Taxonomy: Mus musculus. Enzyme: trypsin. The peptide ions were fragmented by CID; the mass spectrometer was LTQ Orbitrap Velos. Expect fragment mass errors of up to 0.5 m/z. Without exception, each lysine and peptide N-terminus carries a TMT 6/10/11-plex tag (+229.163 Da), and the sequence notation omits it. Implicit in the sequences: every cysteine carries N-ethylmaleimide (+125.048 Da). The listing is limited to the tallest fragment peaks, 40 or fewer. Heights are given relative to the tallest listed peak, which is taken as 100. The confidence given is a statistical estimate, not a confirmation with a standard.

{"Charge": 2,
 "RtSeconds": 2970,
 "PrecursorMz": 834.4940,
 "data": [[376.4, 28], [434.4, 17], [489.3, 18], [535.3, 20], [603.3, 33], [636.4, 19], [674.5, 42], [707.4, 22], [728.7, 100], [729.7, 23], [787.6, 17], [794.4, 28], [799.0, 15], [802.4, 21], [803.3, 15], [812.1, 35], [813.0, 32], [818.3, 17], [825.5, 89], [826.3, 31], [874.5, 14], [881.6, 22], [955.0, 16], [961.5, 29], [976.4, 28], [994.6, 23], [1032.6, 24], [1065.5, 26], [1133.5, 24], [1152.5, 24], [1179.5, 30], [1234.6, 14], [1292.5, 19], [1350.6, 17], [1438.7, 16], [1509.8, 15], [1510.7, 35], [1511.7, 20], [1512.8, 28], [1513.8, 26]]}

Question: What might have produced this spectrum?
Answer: GFTTASSIANLK - 99%

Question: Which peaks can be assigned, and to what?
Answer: precursor-H2O^2+ 825.5 | y4 674.5 | y3 603.3 | b10 1179.5 | y7 961.5 | y1 376.4 | b8-H2O 976.4 | b6 794.4 | b9 1065.5 | y8 1032.6 | y9 1133.5 | b8 994.6 | b5 707.4 | b7 881.6 | b3 535.3 | b4 636.4 | b11 1292.5 | y2 489.3 | b2 434.4 | y5 787.6 | y10 1234.6 | y6 874.5

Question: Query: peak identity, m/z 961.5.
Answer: m/z 961.5 is due to y7, that is, the last 7 residues (SSIANLK), charge 1+.

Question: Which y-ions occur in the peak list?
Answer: y1, y2, y3, y4, y5, y6, y7, y8, y9 and y10.

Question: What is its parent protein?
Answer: Cyclin-dependent kinase 2-interacting protein (Cinp, Q9D0V8), residues 44 to 55.